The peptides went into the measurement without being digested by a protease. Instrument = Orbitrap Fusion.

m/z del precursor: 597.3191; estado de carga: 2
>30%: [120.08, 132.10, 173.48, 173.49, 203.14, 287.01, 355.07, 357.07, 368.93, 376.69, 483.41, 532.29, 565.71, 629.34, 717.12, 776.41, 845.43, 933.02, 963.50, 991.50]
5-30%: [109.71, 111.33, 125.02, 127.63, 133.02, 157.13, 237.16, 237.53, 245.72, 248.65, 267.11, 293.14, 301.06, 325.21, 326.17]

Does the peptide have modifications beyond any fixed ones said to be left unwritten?
None to report.

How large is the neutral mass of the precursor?
1192.624 Da, from (m/z − 1.00728) × 2.

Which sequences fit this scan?
FLRDPFSQAL (0.99)

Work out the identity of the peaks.
132.10 is y1, 203.14 is y2, 532.29 is b4, 629.34 is b5, 776.41 is b6, 991.50 is b8, 845.43 is b7-H2O, 963.50 is a8, 120.08 is imm F

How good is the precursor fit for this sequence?
Error in ppm: -0.3 (calculated m/z 597.3193).